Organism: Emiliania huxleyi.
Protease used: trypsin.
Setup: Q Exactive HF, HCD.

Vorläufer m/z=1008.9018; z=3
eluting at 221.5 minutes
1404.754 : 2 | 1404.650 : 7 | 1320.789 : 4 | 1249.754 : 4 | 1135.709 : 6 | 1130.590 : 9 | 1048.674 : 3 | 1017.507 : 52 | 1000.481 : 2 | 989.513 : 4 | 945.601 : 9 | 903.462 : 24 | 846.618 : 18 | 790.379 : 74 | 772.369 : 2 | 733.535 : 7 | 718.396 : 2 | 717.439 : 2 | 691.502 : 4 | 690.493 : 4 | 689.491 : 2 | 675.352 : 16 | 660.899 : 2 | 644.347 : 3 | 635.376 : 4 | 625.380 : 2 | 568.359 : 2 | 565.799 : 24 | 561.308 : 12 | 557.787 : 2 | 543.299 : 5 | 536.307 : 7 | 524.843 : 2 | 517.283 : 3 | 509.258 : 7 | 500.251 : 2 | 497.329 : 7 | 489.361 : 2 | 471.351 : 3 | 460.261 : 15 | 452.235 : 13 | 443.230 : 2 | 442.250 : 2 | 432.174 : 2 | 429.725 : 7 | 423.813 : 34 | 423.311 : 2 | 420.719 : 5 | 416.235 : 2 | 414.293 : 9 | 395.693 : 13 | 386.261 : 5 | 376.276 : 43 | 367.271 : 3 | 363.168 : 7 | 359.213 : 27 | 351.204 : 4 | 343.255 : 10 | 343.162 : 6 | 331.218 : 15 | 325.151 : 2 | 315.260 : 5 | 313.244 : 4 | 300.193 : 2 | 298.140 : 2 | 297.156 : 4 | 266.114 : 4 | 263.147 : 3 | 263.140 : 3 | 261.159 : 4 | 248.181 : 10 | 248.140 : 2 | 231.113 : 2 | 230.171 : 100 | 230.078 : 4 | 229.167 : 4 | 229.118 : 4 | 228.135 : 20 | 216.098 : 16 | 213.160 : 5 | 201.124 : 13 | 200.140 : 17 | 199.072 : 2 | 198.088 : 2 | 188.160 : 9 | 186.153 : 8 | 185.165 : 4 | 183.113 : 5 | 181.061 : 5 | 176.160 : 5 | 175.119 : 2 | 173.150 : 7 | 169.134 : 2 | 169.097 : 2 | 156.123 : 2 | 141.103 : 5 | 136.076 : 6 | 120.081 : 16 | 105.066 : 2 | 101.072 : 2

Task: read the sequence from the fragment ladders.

At charge 3+, a precursor m/z of 1008.9018 gives a neutral mass of 3023.684 Da.

For the y series, read from the C-terminus and start from water plus a proton (19.018):
y1 376.276: +357.258 = K(+229.16)
y2 733.535: +357.259 = K(+229.16)
y3 846.618: +113.083 = L/I
y5 1048.674: +202.056 = a gap (could be D + S, in either order)
y6 1135.709: +87.035 = S
y7 1249.754: +114.045 = N
y8 1320.789: +71.035 = A
Beyond the last y ion, up to the whole peptide (MH+): 1703.90 = a gap (residues unknown)

The b series goes from the N-terminus, and its starting value is a proton (1.007):
b1 359.213: +358.206 = E with the terminal +229.16
b2 460.261: +101.048 = T
b3 561.308: +101.047 = T
b4 675.352: +114.044 = N
b5 790.379: +115.027 = D
b6 903.462: +113.083 = L/I
b7 1017.507: +114.045 = N
b8 1130.590: +113.083 = L/I

Between the cleavages of b 1130.590 and y 1320.789, by the precursor mass: 574.32 = a gap (residues unknown)

From these steps alone: (tmt)-ETTNDLNL{574.32}ANS{202.056}LK(tmt)K(tmt). L is written for L/I.

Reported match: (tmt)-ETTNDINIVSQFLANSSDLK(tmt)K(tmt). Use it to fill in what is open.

574.32: VSQFL, 574.311 by calculation
202.056: SD, 202.059 by calculation
Calculated mass 3023.675 Da; observed 3023.684 Da.

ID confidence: high
Ions assigned:
| m/z | ion |
|---|---|
| 101.072 | imm. Q |
| 120.081 | imm. F |
| 185.165 | int(IV-CO) |
| 198.088 | int(TN-H2O) |
| 200.140 | int(IN-CO) |
| 201.124 | int(DI-CO) |
| 213.160 | int(IV) |
| 216.098 | int(TN) |
| 228.135 | int(IN) |
| 229.118 | int(DI) |
| 230.078 | int(ND) |
| 230.171 | cleaved tag |
| 261.159 | int(FL) |
| 300.193 | int(IVS) |
| 331.218 | a1 |
| 343.162 | int(NDI) |
| 359.213 | b1 |
| 363.168 | int(SQF) |
| 367.271 | y2^2 |
| 376.276 | y1 |
| 423.813 | y3^2 |
| 432.174 | int(TTND) |
| 442.250 | b2-H2O |
| 460.261 | b2 |
| 471.351 | int(LK(tmt)) |
| 524.843 | y5^2 |
| 543.299 | b3-H2O |
| 561.308 | b3 |
| 568.359 | y6^2 |
| 625.380 | y7^2 |
| 660.899 | y8^2 |
| 675.352 | b4 |
| 717.439 | y9^2 |
| 733.535 | y2 |
| 772.369 | b5-H2O |
| 790.379 | b5 |
| 846.618 | y3 |
| 903.462 | b6 |
| 989.513 | a7 |
| 1000.481 | b7-NH3 |
| 1017.507 | b7 |
| 1048.674 | y5 |
| 1130.590 | b8 |
| 1135.709 | y6 |
| 1249.754 | y7 |
| 1320.789 | y8 |